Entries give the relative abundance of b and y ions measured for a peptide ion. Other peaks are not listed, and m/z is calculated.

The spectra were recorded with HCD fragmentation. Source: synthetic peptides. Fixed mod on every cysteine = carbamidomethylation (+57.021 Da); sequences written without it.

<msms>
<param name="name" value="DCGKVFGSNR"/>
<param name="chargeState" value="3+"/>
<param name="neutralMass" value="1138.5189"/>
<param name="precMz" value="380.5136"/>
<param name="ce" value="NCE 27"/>
<mz>175.119 188.601 217.111 276.065 289.162 290.646 333.086 376.194 404.227 432.738 433.215 461.181 512.753 560.250 580.284 679.352</mz>
<intensity>6 3 2 13 7 7 3 19 3 40 100 6 17 12 70 40</intensity>
<assignment>"y1" "y3 2+" "y4 2+" "b2" "y2" "y5 2+" "b3" "y3" "y7 2+" "y8 2+" "y4" "b4" "y9 2+" "b5" "y5" "y6"</assignment>
</msms>

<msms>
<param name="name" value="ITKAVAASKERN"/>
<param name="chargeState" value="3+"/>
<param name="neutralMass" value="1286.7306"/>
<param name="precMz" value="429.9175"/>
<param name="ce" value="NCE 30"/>
<mz>215.139 273.653 289.162 317.169 328.211 352.688 388.206 414.271 418.204 437.741 473.259 513.340 537.307 546.299 584.377 587.831 633.331 655.414 704.369 775.406 874.474 945.511</mz>
<intensity>18 4 5 9 1 7 19 2 20 17 58 2 97 14 3 100 29 2 26 43 22 30</intensity>
<assignment>"b2" "y4 2+" "y2" "y5 2+" "b7 2+" "y6 2+" "y7 2+" "b4" "y3" "y8 2+" "y9 2+" "b5" "y10 2+" "y4" "b6" "y11 2+" "y5" "b7" "y6" "y7" "y8" "y9"</assignment>
</msms>

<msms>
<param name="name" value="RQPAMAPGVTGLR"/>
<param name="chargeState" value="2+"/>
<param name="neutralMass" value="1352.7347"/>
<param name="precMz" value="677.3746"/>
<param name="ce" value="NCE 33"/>
<mz>175.119 285.167 288.203 446.272 453.257 454.742 535.295 584.297 590.319 602.362 655.334 699.415 770.452 809.409 901.492 908.477 972.530 1009.525 1066.546 1069.582 1179.630 1197.641</mz>
<intensity>56 34 3 4 7 4 8 11 17 5 55 33 11 14 13 21 8 10 21 100 22 53</intensity>
<assignment>"y1" "b2" "y2" "y4" "b4" "b9 2+" "y11 2+" "b5" "b12 2+" "y6" "b6" "y7" "y8" "b8" "y9" "b9" "y10" "b10" "b11" "y11" "b12" "y12"</assignment>
</msms>

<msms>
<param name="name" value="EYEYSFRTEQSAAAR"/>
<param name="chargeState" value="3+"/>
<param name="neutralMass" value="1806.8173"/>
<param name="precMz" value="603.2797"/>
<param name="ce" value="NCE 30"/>
<mz>175.119 246.156 293.113 317.193 388.230 422.156 475.262 495.260 568.794 603.321 612.310 693.842 732.363 758.363 833.411 839.895</mz>
<intensity>6 1 9 5 6 2 14 9 32 39 96 100 4 75 5 8</intensity>
<assignment>"y1" "y2" "b2" "y3" "y4" "b3" "y5" "y9 2+" "y10 2+" "y6" "y11 2+" "y12 2+" "y7" "y13 2+" "y8" "y14 2+"</assignment>
</msms>

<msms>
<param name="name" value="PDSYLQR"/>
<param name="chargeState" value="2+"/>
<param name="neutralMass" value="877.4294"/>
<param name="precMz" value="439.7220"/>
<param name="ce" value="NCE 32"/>
<mz>175.119 213.087 300.119 303.178 416.262 463.182 579.325 666.357 781.384</mz>
<intensity>17 29 9 9 18 2 16 82 100</intensity>
<assignment>"y1" "b2" "b3" "y2" "y3" "b4" "y4" "y5" "y6"</assignment>
</msms>